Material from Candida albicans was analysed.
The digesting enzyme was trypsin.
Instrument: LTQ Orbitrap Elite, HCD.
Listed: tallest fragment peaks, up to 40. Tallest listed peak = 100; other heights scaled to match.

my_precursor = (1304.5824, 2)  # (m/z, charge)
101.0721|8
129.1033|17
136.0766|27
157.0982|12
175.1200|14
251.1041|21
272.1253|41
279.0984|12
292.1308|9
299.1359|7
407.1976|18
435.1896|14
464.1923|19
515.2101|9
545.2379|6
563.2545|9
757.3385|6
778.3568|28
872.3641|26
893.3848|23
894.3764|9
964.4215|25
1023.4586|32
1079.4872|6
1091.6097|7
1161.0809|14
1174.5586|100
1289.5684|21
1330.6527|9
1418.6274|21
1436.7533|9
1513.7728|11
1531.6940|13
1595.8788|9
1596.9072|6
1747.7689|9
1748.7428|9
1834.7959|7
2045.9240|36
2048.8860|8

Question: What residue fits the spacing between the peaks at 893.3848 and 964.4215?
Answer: A residue mass of 71.0371, that of alanine (A), matches the observed gap of 71.0367.

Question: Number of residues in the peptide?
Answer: The peptide has 24 residues.

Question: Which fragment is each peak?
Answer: y1 = 175.1200; y3 = 464.1923; y6 = 778.3568; y7 = 893.3848; y8 = 964.4215; y10 = 1174.5586; y11 = 1289.5684; y12 = 1418.6274; y13 = 1531.6940; y15 = 1747.7689; y16 = 1834.7959; y19++ = 1023.4586; b2 = 157.0982; b3 = 272.1253; b4 = 435.1896; b5 = 563.2545; b20 = 2045.9240; b5-H2O = 545.2379; a2 = 129.1033; a4 = 407.1976; internal DY-CO = 251.1041; internal DY = 279.0984; internal YQ = 292.1308; internal PGGS = 299.1359; internal PGGSSE = 515.2101; imm. Q = 101.0721; imm. Y = 136.0766

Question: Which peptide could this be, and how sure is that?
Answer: GVDYQPGGSSELEDPLADTNVC[Carbamidomethyl]ER
How sure: near certain, 99%
Next best: none in contention